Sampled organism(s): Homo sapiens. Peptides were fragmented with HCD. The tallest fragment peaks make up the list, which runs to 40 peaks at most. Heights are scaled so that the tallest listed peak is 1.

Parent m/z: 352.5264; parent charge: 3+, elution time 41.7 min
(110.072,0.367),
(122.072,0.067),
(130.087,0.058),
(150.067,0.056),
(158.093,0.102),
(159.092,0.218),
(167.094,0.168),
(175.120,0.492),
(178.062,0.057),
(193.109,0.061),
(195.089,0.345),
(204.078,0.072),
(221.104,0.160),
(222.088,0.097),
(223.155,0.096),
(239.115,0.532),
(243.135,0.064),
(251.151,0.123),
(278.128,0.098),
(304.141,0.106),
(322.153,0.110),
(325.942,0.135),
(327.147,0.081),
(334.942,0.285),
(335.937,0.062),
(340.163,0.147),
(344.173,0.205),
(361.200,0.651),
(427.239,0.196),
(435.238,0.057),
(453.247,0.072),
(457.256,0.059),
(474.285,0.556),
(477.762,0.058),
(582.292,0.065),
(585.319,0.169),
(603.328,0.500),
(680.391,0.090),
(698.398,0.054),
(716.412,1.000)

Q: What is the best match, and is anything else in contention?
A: TTHLELWR (0.99)

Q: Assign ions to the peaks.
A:
mz,ion
110.072,H immonium
158.093,y1-NH3
159.092,W immonium
175.120,y1
221.104,internal TH-H2O
223.155,internal HL-CO
239.115,internal TH
243.135,internal LE
251.151,internal HL
322.153,b3-H2O
340.163,b3
344.173,y2-NH3
361.200,y2
427.239,y6^2
435.238,b4-H2O
453.247,b4
457.256,y3-NH3
474.285,y3
477.762,y7^2
582.292,b5
585.319,y4-H2O
603.328,y4
698.398,y5-H2O
716.412,y5